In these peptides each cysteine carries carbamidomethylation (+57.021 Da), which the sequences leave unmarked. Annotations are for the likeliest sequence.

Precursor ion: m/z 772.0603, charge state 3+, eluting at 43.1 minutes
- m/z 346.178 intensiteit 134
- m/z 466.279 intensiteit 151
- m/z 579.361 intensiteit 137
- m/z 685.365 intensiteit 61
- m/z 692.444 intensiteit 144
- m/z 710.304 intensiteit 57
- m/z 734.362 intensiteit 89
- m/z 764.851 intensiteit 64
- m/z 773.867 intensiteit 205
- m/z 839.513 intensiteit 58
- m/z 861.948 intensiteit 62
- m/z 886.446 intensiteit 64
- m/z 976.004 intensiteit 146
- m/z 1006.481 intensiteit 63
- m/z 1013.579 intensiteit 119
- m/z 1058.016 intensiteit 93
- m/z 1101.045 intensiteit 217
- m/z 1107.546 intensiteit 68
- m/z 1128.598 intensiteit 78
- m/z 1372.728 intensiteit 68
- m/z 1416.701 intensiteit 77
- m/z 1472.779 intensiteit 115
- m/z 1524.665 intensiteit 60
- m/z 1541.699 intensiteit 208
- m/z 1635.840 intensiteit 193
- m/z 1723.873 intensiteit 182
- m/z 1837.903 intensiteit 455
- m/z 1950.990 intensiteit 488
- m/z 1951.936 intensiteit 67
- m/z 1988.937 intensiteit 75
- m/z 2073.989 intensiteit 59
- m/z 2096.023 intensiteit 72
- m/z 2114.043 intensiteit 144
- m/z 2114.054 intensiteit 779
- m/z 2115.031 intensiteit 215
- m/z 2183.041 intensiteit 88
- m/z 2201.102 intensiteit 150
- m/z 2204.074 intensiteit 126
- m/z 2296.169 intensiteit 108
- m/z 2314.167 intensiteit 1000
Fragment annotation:
mz,ion
466.279,y3 +YKR
579.361,y4 +L
692.444,y5 +I
839.513,y6 +F
1013.579,y8 +SS
1128.598,y9 +N[+0.9840]
1472.779,y12 +TKD
1635.840,y13 +Y
861.948,y14²⁺ +S
1837.903,y15 +D
1950.990,y16 +L
976.004,y16²⁺
2114.043,y17 +Y
2201.102,y18 +S
1101.045,y18²⁺
734.362,y18³⁺
1006.481,b17²⁺
2096.023,y17-H2O
2183.041,y18-H2O
346.178,b3-H2O
2314.167,precursor
2115.031,y17 13C
Rank 1: ISYLDSYTKDN[+0.9840]SSFILYKR - 98%
Theoretical neutral mass: 2313.1529 Da
Precursor mass error: +2.7 ppm
Intensity explained: 64%
Bonds covered: 14 of 18
Order not shown by the fragments: T8-D10, K18-R19

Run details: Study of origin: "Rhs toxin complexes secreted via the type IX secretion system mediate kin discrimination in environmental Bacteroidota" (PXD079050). The specimen is from Chryseobacterium nematophagum. Experimental condition: material: culture supernatant (secreted proteins); genotype: wild type; time: overnight culture; extract: TCA precipitation. Enzyme: trypsin. Instrument: timsTOF HT.